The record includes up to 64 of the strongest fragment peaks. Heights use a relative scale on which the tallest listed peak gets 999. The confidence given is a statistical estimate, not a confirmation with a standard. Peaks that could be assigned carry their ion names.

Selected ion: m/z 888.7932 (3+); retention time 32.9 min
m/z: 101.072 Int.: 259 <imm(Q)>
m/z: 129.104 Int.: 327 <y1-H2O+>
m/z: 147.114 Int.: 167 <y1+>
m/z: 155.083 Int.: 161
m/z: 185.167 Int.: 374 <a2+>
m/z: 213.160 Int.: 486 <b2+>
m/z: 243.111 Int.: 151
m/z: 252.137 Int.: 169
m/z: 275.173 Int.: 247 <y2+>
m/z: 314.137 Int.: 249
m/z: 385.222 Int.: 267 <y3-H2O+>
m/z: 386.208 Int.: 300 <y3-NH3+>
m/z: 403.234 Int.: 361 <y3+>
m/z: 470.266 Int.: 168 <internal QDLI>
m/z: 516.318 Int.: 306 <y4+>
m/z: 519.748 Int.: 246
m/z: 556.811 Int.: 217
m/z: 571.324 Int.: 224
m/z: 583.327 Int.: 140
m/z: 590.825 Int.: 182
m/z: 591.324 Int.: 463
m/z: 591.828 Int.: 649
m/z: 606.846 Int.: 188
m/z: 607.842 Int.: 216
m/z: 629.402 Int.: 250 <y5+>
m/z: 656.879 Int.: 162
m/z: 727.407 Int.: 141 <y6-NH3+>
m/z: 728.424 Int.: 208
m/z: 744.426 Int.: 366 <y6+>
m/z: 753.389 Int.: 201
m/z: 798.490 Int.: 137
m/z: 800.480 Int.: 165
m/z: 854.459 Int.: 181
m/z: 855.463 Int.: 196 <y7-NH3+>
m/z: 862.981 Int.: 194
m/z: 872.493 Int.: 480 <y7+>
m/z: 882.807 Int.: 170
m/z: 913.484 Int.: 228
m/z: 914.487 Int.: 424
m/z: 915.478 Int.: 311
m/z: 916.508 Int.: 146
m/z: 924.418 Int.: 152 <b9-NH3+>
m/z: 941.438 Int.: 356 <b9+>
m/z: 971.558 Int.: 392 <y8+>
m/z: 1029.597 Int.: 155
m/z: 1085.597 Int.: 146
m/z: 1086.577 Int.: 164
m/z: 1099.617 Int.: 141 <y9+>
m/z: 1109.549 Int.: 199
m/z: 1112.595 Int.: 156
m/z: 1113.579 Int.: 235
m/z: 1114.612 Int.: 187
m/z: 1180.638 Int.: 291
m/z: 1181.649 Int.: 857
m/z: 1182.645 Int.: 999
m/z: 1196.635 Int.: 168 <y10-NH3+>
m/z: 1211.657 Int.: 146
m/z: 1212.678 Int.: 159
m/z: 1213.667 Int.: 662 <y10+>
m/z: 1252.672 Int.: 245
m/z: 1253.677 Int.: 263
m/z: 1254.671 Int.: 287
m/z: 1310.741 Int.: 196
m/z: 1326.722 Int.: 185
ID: VIVDNGNNDPATQLNQVQDLIQQK
How sure: 99%
Also possible: nothing close
PTMs: none
Elemental formula: C112H186N34O41
Theoretical neutral mass: 2663.3515 Da
Bonds covered: 12 of 23
Protein's organism: Acididesulfobacillus acetoxydans
Measured neutral mass: 2663.358 Da
Order not shown by the fragments: V1-I2, V3-D9, P10-L14

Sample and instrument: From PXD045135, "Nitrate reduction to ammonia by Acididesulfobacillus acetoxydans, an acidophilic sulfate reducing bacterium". The origin of the sample is Acididesulfobacillus acetoxydans. The sample: strain: DSM 29876; material: cells; medium: anoxic basal medium with glycerol and yeast extract; time: mid-exponential phase; treatment: sulfate as electron acceptor (20 mM sulfate). The protein sample was treated with trypsin for digestion. Instrument = Orbitrap Exploris 480; fragmentation = HCD.